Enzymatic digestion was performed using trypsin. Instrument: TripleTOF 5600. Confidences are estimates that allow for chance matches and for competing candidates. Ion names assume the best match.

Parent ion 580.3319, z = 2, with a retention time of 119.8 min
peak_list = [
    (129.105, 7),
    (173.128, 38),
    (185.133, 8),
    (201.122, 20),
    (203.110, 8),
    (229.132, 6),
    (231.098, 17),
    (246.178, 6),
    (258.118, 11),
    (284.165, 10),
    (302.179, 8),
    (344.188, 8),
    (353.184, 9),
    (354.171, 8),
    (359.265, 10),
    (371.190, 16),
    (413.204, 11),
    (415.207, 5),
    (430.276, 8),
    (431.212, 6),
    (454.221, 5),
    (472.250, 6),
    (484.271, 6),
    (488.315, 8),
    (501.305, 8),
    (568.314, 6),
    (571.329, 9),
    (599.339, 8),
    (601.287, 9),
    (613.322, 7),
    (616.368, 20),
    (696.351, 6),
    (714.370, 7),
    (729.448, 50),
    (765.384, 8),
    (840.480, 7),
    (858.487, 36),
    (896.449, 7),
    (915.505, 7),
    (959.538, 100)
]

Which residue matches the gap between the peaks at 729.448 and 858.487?
A residue mass of 129.043, that of glutamate (E), matches the observed gap of 129.039.

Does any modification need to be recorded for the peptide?
No reportable modification.

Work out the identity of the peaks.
{"246.178": "y2", "359.265": "y3", "488.315": "y4", "616.368": "y5", "729.448": "y6", "858.487": "y7", "959.538": "y8", "201.122": "b2", "431.212": "b4", "599.339": "y5-NH3", "840.480": "y7-H2O", "284.165": "b3-H2O", "413.204": "b4-H2O", "173.128": "a2", "571.329": "precursor-H2O(2+)", "231.098": "int. TE", "371.190": "int. EIQ"}

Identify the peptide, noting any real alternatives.
SLTEIQELVK
Confidence in the match: 99%

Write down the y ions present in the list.
y2, y3, y4, y5, y6, y7 and y8.

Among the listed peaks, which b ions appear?
b2 and b4.